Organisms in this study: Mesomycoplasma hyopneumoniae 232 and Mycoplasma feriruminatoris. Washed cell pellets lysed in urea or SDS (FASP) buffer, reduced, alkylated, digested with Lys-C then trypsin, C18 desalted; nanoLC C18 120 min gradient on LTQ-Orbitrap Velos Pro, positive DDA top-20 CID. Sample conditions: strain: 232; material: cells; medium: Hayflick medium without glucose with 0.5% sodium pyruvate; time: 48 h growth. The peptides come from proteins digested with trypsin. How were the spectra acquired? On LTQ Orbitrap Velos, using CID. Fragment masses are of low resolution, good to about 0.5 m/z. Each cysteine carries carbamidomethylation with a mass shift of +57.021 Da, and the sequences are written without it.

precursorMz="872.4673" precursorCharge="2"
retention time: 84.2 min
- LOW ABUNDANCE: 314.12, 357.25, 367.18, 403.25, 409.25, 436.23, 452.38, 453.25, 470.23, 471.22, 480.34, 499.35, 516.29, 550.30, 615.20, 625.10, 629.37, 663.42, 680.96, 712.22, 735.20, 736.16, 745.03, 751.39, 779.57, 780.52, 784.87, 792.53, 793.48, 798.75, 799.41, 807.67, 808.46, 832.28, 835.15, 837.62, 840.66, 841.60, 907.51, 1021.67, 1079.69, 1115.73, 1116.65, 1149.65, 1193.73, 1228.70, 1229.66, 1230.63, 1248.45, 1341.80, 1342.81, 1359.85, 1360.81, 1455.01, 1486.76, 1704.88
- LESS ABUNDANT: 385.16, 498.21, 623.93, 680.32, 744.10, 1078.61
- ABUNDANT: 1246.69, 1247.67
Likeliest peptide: AIAEIPAGNDYIILDR (confidence 99%)
Elemental formula: C78H126N20O25
Monoisotopic mass: 1742.9203 Da
Matched intensity: 69%
Backbone bonds with an ion: 8 of 15
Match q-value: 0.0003
From protein: Uncharacterized protein (mhp461, Q600J4)
Neutral mass: 1742.920 Da
Order not shown by the fragments: A1-E4, G8-N9, Y11-I12, L14-R16
Peak labels: {"y3 +LDR": 403.25, "y4 +I": 516.29, "y6 +YI": 792.53, "y7 +D": 907.51, "y9 +GN": 1078.61, "y10 +A": 1149.65, "y11 +P": 1246.69, "y11^2+": 623.93, "y12 +I": 1359.85, "y12^2+": 680.32, "b4": 385.16, "b5 +I": 498.21, "b5-18": 480.34, "a5": 470.23, "y6 13C": 793.48, "y9 13C": 1079.69, "y11 13C": 1247.67, "y12 13C": 1360.81}